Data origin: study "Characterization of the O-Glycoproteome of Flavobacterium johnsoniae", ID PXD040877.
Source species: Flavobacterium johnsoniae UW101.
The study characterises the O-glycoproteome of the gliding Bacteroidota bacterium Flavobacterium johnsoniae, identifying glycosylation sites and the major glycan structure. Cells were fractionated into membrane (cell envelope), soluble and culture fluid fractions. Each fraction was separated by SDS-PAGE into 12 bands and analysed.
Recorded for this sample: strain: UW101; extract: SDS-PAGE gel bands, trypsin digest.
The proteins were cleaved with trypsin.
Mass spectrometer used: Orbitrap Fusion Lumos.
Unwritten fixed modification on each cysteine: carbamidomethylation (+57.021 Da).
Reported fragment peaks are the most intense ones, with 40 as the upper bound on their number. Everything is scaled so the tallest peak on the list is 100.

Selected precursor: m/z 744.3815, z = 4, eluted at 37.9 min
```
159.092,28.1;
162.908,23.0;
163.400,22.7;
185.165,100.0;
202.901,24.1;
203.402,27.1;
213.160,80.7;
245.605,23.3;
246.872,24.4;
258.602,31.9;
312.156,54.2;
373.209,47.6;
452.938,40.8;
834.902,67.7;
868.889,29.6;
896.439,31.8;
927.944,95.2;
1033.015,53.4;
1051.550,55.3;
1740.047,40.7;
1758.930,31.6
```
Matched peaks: 373.21 [y3], 1051.55 [y9], 834.90 [y16++], 927.94 [y17++], 1033.02 [y19++], 213.16 [b2], 185.17 [a2], 312.16 [int. PVD], 159.09 [immonium W]
Matches: {"VIVEASPVDPIWGIGM(ox)AGDHKDALNPEK": "toss-up, 60%"}
Measured neutral mass: 2973.497 Da